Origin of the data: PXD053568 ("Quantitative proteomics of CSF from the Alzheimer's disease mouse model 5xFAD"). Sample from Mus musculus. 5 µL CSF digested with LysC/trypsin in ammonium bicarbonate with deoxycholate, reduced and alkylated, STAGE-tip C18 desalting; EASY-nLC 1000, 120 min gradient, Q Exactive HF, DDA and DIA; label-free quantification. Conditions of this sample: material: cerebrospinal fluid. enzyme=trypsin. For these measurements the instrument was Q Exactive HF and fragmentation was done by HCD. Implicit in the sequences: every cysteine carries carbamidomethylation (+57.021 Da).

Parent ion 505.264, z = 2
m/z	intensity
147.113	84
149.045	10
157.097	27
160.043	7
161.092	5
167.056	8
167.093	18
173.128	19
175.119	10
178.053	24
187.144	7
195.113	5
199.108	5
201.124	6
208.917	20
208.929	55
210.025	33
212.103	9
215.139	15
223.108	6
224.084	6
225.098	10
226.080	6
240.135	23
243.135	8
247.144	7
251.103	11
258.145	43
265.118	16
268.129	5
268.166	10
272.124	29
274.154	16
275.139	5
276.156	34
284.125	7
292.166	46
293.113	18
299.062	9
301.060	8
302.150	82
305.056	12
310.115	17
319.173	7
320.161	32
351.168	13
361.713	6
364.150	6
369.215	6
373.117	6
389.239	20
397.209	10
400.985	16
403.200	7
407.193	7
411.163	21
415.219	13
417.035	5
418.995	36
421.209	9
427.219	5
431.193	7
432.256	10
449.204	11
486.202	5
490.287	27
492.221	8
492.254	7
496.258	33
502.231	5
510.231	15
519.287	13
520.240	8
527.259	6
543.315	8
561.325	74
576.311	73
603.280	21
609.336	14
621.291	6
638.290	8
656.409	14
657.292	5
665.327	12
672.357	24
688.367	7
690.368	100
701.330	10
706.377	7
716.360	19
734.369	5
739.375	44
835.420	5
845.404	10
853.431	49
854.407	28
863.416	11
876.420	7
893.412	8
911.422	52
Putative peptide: [Formyl]-KYEATLEK
Confidence in the match: very likely, 90%
Modified residues: formylation on the N-terminus
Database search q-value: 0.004
From protein: Albumin (Alb, P07724)
Protein positions: 376-383
Ions assigned: y6 690.368 | y1 147.113 | b2-H2O 302.150 | y5 561.325 | y7 853.431 | a2 292.166 | y2-H2O 258.145 | y2 276.156 | parent-H2O++ 496.258 | b2 320.161 | b1 157.097 | y4 490.287 | y6-H2O 672.357 | b5-H2O 603.280 | y3 389.239 | b6-H2O 716.360 | internal-YE 293.113 | internal-YE-CO 265.118 | internal-TL 215.139 | internal-EATL 415.219 | b3 449.204 | b7 863.416 | b7-H2O 845.404 | a3 421.209 | b4 520.240 | y5-H2O 543.315 | internal-LE 243.135 | a6 706.377 | b3-H2O 431.193 | internal-TL-CO 187.144 | internal-YEA 364.150 | b5 621.291 | b6 734.369 | y7-H2O 835.420 | b4-H2O 502.231 | y7++ 427.219